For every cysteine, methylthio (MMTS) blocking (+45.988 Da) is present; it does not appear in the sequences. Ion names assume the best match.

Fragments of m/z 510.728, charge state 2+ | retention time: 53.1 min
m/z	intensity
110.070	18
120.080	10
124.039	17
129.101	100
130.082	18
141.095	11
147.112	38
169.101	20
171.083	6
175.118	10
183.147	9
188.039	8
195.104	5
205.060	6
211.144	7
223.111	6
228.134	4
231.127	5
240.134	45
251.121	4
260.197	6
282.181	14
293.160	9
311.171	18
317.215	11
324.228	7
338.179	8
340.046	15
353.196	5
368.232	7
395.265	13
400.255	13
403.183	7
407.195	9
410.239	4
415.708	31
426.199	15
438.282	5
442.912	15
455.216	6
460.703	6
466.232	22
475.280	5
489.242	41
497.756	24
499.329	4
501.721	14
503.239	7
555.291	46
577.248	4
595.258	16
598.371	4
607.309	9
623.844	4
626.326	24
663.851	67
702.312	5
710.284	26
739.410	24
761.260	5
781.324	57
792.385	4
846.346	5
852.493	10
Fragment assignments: 147.112 y1 +K | 260.197 y2 +L | 317.215 y3 +G | 595.258 y5 +EC | 710.284 y6 +D | 781.324 y7 +A | 455.216 y8 2+ +K | 240.134 b2 +[Gln->pyro-Glu]-QK | 311.171 b3 +A | 426.199 b4 +D | 761.260 b7 +ECG | 129.101 y1-H2O | 577.248 y5-H2O | 293.160 b3-H2O | 501.721 precursor-H2O 2+
Proposed peptides:
  [Gln->pyro-Glu]-QKADECGLK | confident, 99%
Modifications: cyclisation to pyroglutamate on the N-terminus; Formula: C41H69N11O15S2; Calculated monoisotopic mass: 1019.4416 Da; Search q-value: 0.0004; Organism: Heligmosomoides polygyrus; Observed mass: 1019.441 Da

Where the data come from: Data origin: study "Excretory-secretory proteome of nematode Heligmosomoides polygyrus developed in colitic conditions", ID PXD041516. The specimen is from Heligmosomoides polygyrus bakeri. Sample details: material: excretory-secretory products; time: L4 stage (6 days post infection). Digestion enzyme: trypsin. The experiment used LTQ Orbitrap Elite as its mass spectrometer.